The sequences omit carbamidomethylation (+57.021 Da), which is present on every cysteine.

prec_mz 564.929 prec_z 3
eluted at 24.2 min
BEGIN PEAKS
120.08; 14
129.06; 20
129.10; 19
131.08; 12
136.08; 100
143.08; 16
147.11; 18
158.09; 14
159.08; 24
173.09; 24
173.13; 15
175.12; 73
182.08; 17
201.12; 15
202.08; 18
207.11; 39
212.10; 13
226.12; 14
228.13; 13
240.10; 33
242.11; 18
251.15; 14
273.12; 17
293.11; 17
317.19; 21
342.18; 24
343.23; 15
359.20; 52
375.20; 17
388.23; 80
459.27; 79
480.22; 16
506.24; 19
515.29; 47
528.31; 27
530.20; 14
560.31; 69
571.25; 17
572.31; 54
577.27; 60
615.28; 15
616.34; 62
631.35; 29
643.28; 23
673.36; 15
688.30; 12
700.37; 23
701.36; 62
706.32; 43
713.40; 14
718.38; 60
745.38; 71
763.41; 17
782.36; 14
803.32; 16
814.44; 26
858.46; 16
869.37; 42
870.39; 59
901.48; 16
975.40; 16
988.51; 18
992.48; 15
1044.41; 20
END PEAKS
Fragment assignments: y(1) (175.12) | y(3) (317.19) | y(4) (388.23) | y(5) (459.27) | y(6) (560.31) | y(7) (631.35) | y(8) (718.38) | b(4) (480.22) | b(5) (643.28) | b(6) (803.32) | b(8) (975.40) | y(1)-17 (158.09) | y(8)-18 (700.37) | y(8)-17 (701.36) | b(9)-18 (1044.41) | a(2) (201.12) | a(5) (615.28) | Y immonium (136.08)
First choice: LDNHYCTASATAAAAR
P(correct): 99%
Modifications: only the fixed ones | Elemental formula: C69H109N23O25S | Backbone bonds with an ion: 10 of 15 | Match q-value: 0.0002 | Source protein: Mucin-5B (MUC5B, Q9HC84) | Protein positions: 5116-5131 | Protein's organism: Homo sapiens | Measured neutral mass: 1691.765 Da | Specificity: one end was not made by the enzyme | Order taken from the database: L1-H4, T7-A8

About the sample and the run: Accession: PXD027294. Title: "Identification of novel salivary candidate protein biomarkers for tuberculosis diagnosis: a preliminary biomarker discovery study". Sample species: Homo sapiens. Experimental condition: material: saliva. Proteolysis was carried out with trypsin. The mass spectrometer used was Q Exactive, with HCD as the fragmentation method.